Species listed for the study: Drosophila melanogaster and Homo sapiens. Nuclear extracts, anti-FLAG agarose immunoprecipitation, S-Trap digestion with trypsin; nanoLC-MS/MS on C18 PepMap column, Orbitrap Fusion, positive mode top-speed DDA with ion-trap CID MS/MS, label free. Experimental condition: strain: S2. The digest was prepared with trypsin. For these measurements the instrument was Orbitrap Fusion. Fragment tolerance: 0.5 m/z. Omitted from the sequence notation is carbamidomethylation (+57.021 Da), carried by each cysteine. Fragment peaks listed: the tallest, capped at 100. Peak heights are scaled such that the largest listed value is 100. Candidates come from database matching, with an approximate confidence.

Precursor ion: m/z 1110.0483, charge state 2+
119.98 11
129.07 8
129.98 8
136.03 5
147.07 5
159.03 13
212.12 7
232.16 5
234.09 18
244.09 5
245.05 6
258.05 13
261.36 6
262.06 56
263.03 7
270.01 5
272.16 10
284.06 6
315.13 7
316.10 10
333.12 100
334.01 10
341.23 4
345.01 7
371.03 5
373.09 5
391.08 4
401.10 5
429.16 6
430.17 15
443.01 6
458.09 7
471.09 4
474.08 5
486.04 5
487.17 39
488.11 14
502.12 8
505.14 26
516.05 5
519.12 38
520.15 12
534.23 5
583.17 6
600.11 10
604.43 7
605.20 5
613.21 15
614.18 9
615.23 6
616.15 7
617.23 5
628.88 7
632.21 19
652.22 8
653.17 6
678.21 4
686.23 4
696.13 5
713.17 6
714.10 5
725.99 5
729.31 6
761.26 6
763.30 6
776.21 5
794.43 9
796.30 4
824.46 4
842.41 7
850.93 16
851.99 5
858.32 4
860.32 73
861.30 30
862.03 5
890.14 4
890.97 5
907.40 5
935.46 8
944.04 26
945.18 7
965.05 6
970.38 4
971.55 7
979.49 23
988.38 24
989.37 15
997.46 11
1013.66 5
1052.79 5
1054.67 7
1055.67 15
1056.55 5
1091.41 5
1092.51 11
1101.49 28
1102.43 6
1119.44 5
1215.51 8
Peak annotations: 147.07 (y1) | 333.12 (y2) | 430.17 (y3) | 487.17 (y4) | 616.15 (y5) | 763.30 (y6) | 860.32 (y7) | 988.38 (y8) | 1101.49 (y9) | 1215.51 (y10) | 794.43 (y13²⁺) | 850.93 (y14²⁺) | 979.49 (y16²⁺) | 262.06 (b2) | 519.12 (b4) | 632.21 (b5) | 761.26 (b6) | 129.07 (y1-H2O) | 244.09 (b2-H2O) | 245.05 (b2-NH3) | 502.12 (b4-NH3) | 234.09 (a2) | 316.10 (y2-NH3 or b3-NH3) | 944.04 (y15²⁺ or b16²⁺) | 119.98 (imm. F) | 159.03 (imm. W) | 488.11 (y4+i) | 520.15 (b4+i) | 861.30 (y7+i) | 989.37 (y8+i) | 1102.43 (y9+i)
Candidate: NFAWIEENNIKPFEGPWK
Reliability: firm
Runners-up: none
Elemental formula: C106H147N25O28
Calculated mass: 2218.0847 Da
Share of listed intensity explained: 59%
Backbone bonds with an ion: 14 of 17
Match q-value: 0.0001
Taxon: Drosophila melanogaster
Precursor neutral mass: 2218.082 Da